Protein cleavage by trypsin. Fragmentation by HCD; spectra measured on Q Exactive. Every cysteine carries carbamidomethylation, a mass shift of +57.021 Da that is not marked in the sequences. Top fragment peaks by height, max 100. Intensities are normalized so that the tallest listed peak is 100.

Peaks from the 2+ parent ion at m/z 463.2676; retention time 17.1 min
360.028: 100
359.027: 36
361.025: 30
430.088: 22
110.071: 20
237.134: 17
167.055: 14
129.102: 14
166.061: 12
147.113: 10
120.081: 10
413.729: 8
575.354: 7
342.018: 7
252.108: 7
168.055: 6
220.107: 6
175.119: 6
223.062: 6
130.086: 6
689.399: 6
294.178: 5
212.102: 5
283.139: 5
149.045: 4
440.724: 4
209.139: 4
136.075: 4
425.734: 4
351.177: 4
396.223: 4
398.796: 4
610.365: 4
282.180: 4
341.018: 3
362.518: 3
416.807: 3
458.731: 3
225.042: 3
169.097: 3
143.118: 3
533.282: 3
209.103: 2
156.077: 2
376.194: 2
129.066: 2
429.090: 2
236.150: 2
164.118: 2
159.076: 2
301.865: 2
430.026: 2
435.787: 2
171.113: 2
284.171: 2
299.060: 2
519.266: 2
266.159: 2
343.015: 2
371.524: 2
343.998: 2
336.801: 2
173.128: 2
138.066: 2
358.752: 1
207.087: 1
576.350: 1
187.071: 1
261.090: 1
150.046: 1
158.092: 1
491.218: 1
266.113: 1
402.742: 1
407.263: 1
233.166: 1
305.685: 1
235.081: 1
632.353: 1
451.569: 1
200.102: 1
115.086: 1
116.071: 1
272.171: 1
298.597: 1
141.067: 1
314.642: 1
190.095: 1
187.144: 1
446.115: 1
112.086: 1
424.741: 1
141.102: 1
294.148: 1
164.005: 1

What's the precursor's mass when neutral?
Mass (neutral) 924.521 Da, computed as (m/z − 1.00728) × 2.

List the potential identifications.
VHNPALFK
Estimated confidence: 0.99
Close rivals: none found

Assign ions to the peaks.
147.113 y1, 294.178 y2, 407.263 y3, 575.354 y5, 689.399 y6, 413.729 y7 2+, 237.134 b2, 351.177 b3, 519.266 b5, 632.353 b6, 129.102 y1-H2O, 130.086 y1-NH3, 209.139 a2, 110.071 H immonium, 120.081 F immonium

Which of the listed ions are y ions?
y1, y2, y3, y5, y6 and y7.

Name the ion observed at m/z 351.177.
At m/z 351.177: b3, corresponding to the first 3 residues (VHN), charge 1+.

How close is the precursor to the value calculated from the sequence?
The theoretical value, m/z 463.2663, yields a relative error of +2.7 ppm.

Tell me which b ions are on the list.
b2, b3, b5 and b6.